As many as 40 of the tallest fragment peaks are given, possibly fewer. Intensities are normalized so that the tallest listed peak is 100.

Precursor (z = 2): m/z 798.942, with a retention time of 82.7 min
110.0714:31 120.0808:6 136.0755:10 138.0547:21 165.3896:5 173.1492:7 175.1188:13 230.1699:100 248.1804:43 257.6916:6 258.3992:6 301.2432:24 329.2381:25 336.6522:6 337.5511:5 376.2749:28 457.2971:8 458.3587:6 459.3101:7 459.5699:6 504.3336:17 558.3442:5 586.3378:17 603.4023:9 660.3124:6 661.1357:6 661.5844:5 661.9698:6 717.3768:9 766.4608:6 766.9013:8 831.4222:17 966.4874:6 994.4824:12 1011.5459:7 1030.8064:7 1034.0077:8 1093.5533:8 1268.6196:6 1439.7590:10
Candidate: [TMT6plex]-VQEMNYVQK[TMT6plex] - 99%
Mods: a TMT 6/10/11-plex tag on the N-terminus and a TMT 6/10/11-plex tag on K9; Share of listed intensity explained: 57%; Backbone bonds with an ion: 8 of 8; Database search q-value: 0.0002; Source protein: Long-chain-fatty-acid--CoA ligase 4 (Acsl4, Q9QUJ7); Observed mass: 1595.869 Da; Stretches of unproven order: none
Peak assignments: {"376.2749": "y1", "504.3336": "y2", "603.4023": "y3", "766.4608": "y4", "1011.5459": "y6", "329.2381": "b1", "457.2971": "b2", "586.3378": "b3", "717.3768": "b4", "831.4222": "b5", "994.4824": "b6", "1093.5533": "b7", "301.2432": "a1", "558.3442": "a3", "966.4874": "a6", "136.0755": "immonium Y", "230.1699": "intact tag"}

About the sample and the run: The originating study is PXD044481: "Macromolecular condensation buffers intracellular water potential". Organism of origin: Mus musculus. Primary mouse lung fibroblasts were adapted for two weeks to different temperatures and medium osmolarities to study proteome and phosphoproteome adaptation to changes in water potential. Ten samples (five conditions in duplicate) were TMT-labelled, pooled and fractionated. Experimental condition: material: primary lung fibroblasts; tmt channels: control, hypoosmotic, hyperosmotic, low temperature, high temperature (duplicates) mixed in one run. Enzyme used for proteolysis: trypsin. Precursors were fragmented using HCD; instrument: Q Exactive.